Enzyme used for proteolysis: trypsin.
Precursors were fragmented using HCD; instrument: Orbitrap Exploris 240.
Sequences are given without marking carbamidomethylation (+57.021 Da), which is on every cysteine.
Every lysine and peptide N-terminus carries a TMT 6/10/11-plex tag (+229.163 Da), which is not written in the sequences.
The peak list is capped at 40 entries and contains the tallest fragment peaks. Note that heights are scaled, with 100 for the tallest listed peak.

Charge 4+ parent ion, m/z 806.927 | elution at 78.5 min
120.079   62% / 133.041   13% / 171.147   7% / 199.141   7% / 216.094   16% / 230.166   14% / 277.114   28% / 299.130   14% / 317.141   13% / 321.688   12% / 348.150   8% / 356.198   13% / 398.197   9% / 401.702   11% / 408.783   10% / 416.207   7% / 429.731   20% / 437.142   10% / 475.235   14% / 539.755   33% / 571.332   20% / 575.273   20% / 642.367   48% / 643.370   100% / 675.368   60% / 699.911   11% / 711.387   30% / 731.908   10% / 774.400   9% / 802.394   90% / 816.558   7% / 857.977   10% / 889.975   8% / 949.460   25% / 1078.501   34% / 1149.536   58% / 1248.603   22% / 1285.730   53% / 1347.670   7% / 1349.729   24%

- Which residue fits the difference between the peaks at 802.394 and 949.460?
  Gap 147.066: phenylalanine (F), residue mass 147.068.

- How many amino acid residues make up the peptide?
  Its length is 22 residues.

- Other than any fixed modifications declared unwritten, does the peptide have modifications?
  Yes, it is modified: oxidation on M21.

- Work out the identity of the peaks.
  y7 = 1349.729 | y7 2+ = 675.368 | y8 2+ +I = 731.908 | y11 2+ +TNT = 889.975 | b3 +INN = 571.332 | b4 +A = 642.367 | b5 +C = 802.394 | b6 +F = 949.460 | b7 +E = 1078.501 | b8 +A = 1149.536 | b9 +V = 1248.603 | b10 +V = 1347.670 | y3-CH4SO = 816.558 | y7-CH4SO = 1285.730 | y7-CH4SO 2+ = 643.370 | y8-CH4SO 2+ = 699.911 | y11-CH4SO 2+ = 857.977 | a5 = 774.400 | int. VV-CO = 171.147 | int. VV = 199.141 | int. TN = 216.094 | int. FE = 277.114 | int. TNT-H2O = 299.130 | int. TNT = 317.141 | int. FEA = 348.150 | int. VTNT = 416.207 | int. CFE = 437.142 | immonium F = 120.079 | immonium C(cam) = 133.041 | whole tag = 230.166

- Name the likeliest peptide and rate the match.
  INNACFEAVVVTNTIPQEDKM[Oxidation]K
Assignment confidence: 0.99
Other contenders: none close

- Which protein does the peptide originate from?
  Ribose-phosphate pyrophosphokinase 1 (Prps1, Q9D7G0), residues 261 to 282; number of other genes with the same peptide: 1.

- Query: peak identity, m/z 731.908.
  The peak at m/z 731.908 is the ion y8 2+, which here means the last 8 residues (IPQEDKMK), charge 2+.

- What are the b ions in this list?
  b3, b4, b5, b6, b7, b8, b9 and b10.

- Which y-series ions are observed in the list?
  y7, y8 and y11.